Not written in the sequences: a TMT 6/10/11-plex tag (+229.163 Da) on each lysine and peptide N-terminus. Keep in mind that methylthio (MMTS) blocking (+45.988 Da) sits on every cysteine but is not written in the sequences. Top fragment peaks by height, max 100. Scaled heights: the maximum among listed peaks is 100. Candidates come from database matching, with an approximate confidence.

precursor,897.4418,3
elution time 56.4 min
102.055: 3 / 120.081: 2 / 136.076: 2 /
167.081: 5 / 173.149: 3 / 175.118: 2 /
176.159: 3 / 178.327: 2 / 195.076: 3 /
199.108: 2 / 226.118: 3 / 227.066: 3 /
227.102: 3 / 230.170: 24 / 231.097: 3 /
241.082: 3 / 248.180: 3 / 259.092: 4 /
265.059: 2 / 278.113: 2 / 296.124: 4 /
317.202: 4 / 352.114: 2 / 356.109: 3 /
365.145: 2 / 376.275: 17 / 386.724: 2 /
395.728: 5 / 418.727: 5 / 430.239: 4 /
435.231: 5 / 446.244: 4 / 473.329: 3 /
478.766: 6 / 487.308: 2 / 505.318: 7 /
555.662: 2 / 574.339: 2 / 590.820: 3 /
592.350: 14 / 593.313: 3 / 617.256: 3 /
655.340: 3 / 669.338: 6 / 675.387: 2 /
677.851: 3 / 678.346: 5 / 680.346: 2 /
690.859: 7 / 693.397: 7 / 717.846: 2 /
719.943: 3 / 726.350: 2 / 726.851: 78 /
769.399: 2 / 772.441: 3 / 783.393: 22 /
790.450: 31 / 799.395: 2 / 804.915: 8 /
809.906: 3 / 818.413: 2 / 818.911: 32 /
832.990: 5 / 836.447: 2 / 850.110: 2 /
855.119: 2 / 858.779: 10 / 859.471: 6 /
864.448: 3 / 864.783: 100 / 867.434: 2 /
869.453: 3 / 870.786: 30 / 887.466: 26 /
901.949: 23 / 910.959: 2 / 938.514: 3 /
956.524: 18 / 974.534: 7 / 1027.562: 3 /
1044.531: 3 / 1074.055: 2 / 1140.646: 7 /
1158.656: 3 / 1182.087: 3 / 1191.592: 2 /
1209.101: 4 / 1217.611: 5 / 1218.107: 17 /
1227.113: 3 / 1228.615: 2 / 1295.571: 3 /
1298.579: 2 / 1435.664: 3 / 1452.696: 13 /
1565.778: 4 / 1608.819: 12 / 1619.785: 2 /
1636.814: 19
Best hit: SEFSRPQFEDLAPS[+79.9663]PTSEK (prob. 0.99)
Elemental formula: C110[13C]8H183N26[15N]2O41P; Explained intensity: 69%; Bonds covered: 15 of 18; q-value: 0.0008; Termini: one end was not made by the enzyme; Order taken from the database: P6-E9
Peak identities: parent-H3PO4^3 at 864.783, b10^2 at 726.851, b12^2 at 818.911, y5 at 790.450, tag ion at 230.170, b14-H3PO4^2 at 901.949, b11^2 at 783.393, b12 at 1636.814, y7-H3PO4 at 956.524, y1 at 376.275, y3 at 592.350, b10 at 1452.696, a12 at 1608.819, y9-H3PO4 at 1140.646, y2 at 505.318, y4 at 693.397, y6-H3PO4 at 859.471, y7-H3PO4^2 at 478.766, b9^2 at 669.338, y5^2 at 395.728, b5^2 at 418.727, b2 at 446.244, y6-H3PO4^2 at 430.239, b11 at 1565.778, b1 at 317.202, b10-NH3 at 1435.664, b7-NH3 at 1044.531, y8-H3PO4 at 1027.562, b12-H2O^2 at 809.906, y5-H2O at 772.441, immonium E at 102.055, internal-PQ at 226.118, internal-PQFED at 617.256, b3 at 593.313, b13^2 at 867.434, b5 at 836.447, internal-PS[+79.9663] at 265.059, b12-NH3 at 1619.785, b4 at 680.346, b10-H2O^2 at 717.846, immonium F at 120.081, y17-H3PO4^2 at 1074.055, b8-NH3 at 1191.592, y4-H2O at 675.387, y5-H2O^2 at 386.724, y2-H2O at 487.308, internal-PT at 199.108, y3-H2O at 574.339

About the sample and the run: Sampled organism(s): Mus musculus. Enzymatic digestion was performed using trypsin. The spectra were recorded on Orbitrap Fusion Lumos.